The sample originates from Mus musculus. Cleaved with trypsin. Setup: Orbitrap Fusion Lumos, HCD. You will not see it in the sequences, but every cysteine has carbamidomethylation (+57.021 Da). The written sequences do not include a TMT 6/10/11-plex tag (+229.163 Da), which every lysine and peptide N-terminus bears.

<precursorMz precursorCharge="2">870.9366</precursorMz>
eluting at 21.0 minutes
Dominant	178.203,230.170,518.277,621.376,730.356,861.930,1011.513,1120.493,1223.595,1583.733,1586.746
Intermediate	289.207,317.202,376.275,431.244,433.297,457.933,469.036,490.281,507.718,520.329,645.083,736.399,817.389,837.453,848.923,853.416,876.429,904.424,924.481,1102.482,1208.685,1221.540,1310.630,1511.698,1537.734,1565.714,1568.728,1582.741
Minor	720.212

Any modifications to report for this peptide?
No reportable modification.

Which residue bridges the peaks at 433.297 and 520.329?
The two peaks differ by 87.032; this matches serine (S), residue mass 87.032.

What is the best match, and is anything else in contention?
SNSPDSSTDTSGK 99%

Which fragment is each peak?
y1 376.275
y2 433.297
y3 520.329
y4 621.376
y5 736.399
y6 837.453
y7 924.481
y8 1011.513
y10 1223.595
y11 1310.630
b1 317.202
b2 431.244
b3 518.277
b5 730.356
b6 817.389
b7 904.424
b9 1120.493
b10 1221.540
b9-H2O 1102.482
a1 289.207
a3 490.281
a7 876.429
parent-H2O^2 861.930
cleaved tag 230.170

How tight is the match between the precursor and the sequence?
The m/z calculates to 870.9362, so the error is +0.4 ppm.

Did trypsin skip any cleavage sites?
No.

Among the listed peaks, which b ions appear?
b1, b2, b3, b5, b6, b7, b9 and b10.